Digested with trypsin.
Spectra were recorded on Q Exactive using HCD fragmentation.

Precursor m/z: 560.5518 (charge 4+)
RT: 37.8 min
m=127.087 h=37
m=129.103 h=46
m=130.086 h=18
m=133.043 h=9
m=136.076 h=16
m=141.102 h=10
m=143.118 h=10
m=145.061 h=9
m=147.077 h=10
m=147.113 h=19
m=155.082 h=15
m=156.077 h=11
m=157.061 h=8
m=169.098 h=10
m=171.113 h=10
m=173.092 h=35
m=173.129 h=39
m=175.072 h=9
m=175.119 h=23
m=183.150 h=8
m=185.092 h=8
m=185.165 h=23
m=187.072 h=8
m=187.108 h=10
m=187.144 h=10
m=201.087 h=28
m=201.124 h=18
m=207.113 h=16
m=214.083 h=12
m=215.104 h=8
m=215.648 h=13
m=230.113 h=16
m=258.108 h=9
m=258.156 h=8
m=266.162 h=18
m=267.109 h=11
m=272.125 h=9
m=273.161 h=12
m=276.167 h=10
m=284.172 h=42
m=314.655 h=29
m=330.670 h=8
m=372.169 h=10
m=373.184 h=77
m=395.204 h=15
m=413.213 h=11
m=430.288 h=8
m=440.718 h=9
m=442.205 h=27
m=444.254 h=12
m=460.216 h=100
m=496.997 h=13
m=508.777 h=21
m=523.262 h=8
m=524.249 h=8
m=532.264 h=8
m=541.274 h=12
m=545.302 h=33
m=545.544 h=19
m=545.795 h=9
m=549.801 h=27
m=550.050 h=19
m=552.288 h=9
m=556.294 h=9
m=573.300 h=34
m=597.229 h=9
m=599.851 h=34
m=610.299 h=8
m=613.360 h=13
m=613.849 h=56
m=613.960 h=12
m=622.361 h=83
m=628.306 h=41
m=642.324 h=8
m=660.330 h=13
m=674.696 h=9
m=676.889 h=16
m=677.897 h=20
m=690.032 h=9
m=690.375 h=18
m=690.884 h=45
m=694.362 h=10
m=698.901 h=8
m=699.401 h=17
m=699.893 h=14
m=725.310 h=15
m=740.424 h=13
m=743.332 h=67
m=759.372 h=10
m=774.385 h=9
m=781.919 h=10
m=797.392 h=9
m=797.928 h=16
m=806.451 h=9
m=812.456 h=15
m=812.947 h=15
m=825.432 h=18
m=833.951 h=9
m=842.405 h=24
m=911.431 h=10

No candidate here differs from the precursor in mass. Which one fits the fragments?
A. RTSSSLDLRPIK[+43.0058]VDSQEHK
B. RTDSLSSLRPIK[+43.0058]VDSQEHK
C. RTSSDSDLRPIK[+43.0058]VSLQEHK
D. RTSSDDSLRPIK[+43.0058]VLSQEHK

Answer: B

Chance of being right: 0.90
Identified fragments:
460.216,b4
373.184,b3
743.332,y6
613.849,b11++
129.103,y1-H2O
690.884,b12-NH3++
284.172,y2
628.306,y5
173.129,int SL-CO
573.300,b5
545.302,a5
314.655,y5++
442.205,b4-H2O
842.405,y7
508.777,b9++
147.113,y1
825.432,y14-NH3++
266.162,y2-H2O
201.124,int SL
130.086,y1-NH3
690.375,y11++
699.401,b12++
797.928,b14-NH3++
230.113,int QE-CO
207.113,y3++
395.204,y3-H2O
725.310,y6-H2O
740.424,b13-NH3++
660.330,b6
444.254,int SSLR
541.274,y4
413.213,y3
267.109,int EH
372.169,y6++
187.108,int VD-CO
781.919,y13-NH3++
147.077,int SS-CO
833.951,y14++
175.072,int SS
258.108,int QE
556.294,y14+++
806.451,b14++
157.061,int SS-H2O
215.104,int VD
523.262,y4-H2O
524.249,y4-NH3
258.156,b2
330.670,b6++
642.324,b6-H2O
610.299,y5-H2O